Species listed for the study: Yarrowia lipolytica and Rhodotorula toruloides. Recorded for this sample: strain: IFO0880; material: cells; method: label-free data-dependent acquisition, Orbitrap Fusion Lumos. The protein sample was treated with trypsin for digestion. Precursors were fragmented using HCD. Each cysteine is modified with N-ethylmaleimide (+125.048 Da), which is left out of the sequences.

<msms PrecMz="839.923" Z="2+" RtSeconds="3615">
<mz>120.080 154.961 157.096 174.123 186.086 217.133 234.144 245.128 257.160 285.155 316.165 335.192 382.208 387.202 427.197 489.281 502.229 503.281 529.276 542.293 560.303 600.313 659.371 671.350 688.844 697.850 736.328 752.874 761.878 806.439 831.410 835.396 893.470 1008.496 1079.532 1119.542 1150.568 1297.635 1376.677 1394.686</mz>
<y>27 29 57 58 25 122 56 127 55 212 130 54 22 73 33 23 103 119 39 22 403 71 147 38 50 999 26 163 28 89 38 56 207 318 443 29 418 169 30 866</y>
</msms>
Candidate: VGQPFAADSFVGPATSK (prob. 99%)
PTMs: none | Share of listed intensity explained: 96% | Cleavages seen: 13 of 16 | Measured neutral mass: 1677.831 Da
Assignments: 120.080 immonium F; 157.096 b2; 186.086 internal GQ; 217.133 internal PF-CO; 234.144 y2; 245.128 internal PF; 257.160 a3; 285.155 b3; 316.165 internal PFA; 335.192 y3; 382.208 b4; 387.202 internal PFAA; 502.229 internal PFAAD; 503.281 y5; 529.276 b5; 542.293 y6-H2O; 560.303 y6; 600.313 b6; 659.371 y7; 671.350 b7; 688.844 y14-H2O²⁺; 697.850 y14²⁺; 752.874 y15-H2O²⁺; 761.878 y15²⁺; 806.439 y8; 831.410 parent-NH3²⁺; 893.470 y9; 1008.496 y10; 1079.532 y11; 1119.542 b11; 1150.568 y12; 1297.635 y13; 1376.677 y14-H2O; 1394.686 y14